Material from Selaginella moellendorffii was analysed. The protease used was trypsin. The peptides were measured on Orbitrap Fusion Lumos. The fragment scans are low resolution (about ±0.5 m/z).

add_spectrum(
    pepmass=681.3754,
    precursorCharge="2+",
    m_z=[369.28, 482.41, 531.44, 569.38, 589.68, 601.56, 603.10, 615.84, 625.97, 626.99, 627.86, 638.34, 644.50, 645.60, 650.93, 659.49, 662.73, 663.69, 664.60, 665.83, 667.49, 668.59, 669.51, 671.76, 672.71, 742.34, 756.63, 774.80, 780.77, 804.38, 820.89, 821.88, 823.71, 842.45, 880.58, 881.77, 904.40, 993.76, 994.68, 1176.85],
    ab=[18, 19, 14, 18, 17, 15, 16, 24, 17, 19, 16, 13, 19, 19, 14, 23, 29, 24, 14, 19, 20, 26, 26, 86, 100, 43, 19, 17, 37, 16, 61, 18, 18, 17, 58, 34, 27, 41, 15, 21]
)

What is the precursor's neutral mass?
In daltons, 1360.736, from (m/z − 1.00728) × 2.

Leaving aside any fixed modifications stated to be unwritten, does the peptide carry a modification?
Modifications to report: none.

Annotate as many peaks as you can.
823.71 [y6]; 880.58 [y7]; 993.76 [y8]; 589.68 [y10^2]; 369.28 [b4]; 482.41 [b5]; 668.59 [b7]; 672.71 [parent-18^2]; 881.77 [y7 iso1]; 994.68 [y8 iso1]

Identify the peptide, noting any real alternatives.
ALAILGENEYLR - near certain, 99%

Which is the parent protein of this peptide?
PNPLA domain-containing protein (SELMODRAFT_408233, D8R7M3), residues 523 to 534 (shared; other genes: 1).